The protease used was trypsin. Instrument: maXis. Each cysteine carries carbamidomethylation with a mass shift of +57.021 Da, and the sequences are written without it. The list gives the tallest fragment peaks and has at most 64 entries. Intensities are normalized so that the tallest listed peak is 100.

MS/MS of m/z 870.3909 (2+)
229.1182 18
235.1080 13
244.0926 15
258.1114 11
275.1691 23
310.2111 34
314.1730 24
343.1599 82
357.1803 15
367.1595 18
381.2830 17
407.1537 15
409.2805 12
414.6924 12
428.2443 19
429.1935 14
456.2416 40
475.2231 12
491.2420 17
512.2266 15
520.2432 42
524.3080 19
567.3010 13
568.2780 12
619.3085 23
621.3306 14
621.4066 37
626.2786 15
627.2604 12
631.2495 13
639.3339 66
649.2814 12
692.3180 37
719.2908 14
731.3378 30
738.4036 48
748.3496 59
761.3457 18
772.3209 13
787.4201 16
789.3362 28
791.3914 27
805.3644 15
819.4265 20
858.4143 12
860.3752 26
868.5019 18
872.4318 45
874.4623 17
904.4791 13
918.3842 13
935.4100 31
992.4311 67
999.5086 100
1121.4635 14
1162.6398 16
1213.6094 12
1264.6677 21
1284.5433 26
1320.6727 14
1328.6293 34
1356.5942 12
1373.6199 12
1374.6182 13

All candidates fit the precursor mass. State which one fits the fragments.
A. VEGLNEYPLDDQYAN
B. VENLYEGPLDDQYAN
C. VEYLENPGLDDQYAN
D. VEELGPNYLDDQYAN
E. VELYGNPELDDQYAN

VENLYEGPLDDQYAN, candidate B.

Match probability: 99%
What each peak is: y3+ = 367.1595; y8+ = 935.4100; y9+ = 992.4311; y10+ = 1121.4635; y11+ = 1284.5433; b2+ = 229.1182; b3+ = 343.1599; b4+ = 456.2416; b5+ = 619.3085; b6+ = 748.3496; b7+ = 805.3644; b12+ = 1373.6199; y8-NH3+ = 918.3842; b12-NH3+ = 1356.5942; DQY internal = 407.1537; ENLY internal = 520.2432; b12+ iso1 = 1374.6182